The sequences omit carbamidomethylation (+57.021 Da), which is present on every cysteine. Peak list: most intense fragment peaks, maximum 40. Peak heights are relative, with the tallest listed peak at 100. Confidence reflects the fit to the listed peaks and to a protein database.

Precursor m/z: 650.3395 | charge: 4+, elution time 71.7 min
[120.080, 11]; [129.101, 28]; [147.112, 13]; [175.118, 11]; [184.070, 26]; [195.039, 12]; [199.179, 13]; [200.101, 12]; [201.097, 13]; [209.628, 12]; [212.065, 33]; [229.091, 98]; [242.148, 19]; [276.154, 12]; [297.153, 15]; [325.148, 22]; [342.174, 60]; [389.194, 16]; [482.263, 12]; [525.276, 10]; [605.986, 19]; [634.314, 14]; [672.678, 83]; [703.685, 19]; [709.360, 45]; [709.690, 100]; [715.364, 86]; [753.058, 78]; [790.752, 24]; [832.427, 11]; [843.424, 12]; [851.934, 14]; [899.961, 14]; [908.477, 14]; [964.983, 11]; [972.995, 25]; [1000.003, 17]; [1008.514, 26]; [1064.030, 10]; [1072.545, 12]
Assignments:
- 175.118: y1 +R
- 209.628: y3(2+) +RS
- 389.194: y6(2+) +Q(+0.98)TE
- 482.263: y12(3+)
- 525.276: y13(3+) +E
- 851.934: y14(2+) +E
- 908.477: y15(2+) +L
- 605.986: y15(3+)
- 972.995: y16(2+) +E
- 1008.514: y17(2+) +A
- 672.678: y17(3+)
- 1072.545: y18(2+) +Q
- 715.364: y18(3+)
- 753.058: y19(3+) +L
- 790.752: y20(3+) +L
- 229.091: b2 +NN
- 342.174: b3 +L
- 843.424: y14-17(2+)
- 899.961: y15-17(2+)
- 1000.003: y17-17(2+)
- 1064.030: y18-17(2+)
- 212.065: b2-17
- 325.148: b3-17
- 201.097: a2
- 200.101: internal-QA
- 242.148: internal-LQ
Possible identities: {"NNLLQAELEELRAVVEQ(+0.98)TERSR": "90%"}
PTMs: deamidation on Q17 | Chemical formula: C108H184N34O40 | Error: -4.6 ppm | Intensity explained: 69% | Bonds covered: 12 of 21 | Stretches of unproven order: L11-E16, Q17-E19, R20-S21

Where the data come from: The biological source of the sample is Homo sapiens. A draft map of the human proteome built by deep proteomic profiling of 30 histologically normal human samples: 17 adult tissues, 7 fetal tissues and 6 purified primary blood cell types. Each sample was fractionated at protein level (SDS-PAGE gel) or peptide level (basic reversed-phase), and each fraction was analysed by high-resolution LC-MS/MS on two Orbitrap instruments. Recorded for this sample: clinical group: histologically normal; time: fetal; material: heart; extract: basic reversed-phase peptide fractionation; method: basic reversed-phase fractionation, LTQ Orbitrap Elite; fraction: 06. For digestion, trypsin was used. Peptide fragmentation: HCD.